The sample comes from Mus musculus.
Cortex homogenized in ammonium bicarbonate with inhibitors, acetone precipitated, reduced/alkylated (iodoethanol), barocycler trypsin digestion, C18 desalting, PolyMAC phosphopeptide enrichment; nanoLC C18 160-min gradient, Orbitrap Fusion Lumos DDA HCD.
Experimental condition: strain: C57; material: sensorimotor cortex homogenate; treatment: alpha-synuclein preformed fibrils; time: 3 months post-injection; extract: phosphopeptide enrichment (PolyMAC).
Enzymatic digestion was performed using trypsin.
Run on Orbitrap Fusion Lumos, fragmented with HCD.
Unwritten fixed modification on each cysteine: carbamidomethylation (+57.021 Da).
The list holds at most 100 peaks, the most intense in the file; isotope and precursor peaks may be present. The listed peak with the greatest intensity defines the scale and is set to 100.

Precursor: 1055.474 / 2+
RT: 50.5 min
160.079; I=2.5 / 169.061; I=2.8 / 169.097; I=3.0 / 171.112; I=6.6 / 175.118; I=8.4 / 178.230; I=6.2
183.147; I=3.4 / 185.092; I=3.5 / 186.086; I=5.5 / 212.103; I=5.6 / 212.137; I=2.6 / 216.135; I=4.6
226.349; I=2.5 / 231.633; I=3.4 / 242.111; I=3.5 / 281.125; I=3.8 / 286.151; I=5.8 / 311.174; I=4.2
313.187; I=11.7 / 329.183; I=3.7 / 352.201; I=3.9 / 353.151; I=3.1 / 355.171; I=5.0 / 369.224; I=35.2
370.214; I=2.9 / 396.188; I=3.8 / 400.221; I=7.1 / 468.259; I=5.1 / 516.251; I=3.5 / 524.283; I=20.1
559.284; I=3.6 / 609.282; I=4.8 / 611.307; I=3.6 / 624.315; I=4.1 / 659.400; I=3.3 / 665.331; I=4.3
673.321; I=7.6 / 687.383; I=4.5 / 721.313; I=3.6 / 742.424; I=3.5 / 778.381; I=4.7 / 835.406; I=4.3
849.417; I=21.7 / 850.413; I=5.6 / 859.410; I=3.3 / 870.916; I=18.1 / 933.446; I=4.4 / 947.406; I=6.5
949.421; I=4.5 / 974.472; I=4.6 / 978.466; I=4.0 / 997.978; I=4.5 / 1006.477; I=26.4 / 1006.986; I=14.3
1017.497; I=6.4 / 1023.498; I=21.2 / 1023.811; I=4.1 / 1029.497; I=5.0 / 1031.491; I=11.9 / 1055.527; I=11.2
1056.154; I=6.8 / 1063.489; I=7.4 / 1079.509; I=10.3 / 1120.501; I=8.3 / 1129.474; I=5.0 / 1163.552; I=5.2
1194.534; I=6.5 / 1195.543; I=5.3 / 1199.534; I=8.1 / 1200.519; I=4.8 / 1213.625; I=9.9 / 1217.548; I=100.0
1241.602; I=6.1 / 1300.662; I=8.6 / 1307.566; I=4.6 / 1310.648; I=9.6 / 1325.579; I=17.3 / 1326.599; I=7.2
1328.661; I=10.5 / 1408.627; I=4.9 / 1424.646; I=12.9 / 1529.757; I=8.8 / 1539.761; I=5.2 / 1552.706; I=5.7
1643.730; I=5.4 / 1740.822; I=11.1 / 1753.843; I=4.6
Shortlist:
1. KMSLQVMDTEPEGQS(ph)PPR, 99%
Formula: C84H141N24O33PS2
Matched intensity: 34%
Backbone bonds with an ion: 6 of 17
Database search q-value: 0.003
Order not fixed by the main ion series: K1-V6, M7-D8, T9-E10, P11-E12, G13-S15
Fragment ions: 175.12 y1, 329.18 int SLQ, 352.20 y3-NH3, 369.22 y3, 687.38 b6, 721.31 y6, 849.42 y8-H3PO4, 850.41 y8-H3PO4 13C, 870.92 b16-H3PO4++, 933.45 b8, 947.41 y8, 978.47 y9-H3PO4, 1006.48 precursor-H3PO4++, 1006.99 precursor-H3PO4++ 13C, 1079.51 y10-H3PO4, 1163.55 b10, 1194.53 y11-H3PO4, 1195.54 y11-H3PO4 13C, 1325.58 y12-H3PO4, 1424.65 y13-H3PO4, 1552.71 y14-H3PO4, 1643.73 b15-H3PO4, 1740.82 b16-H3PO4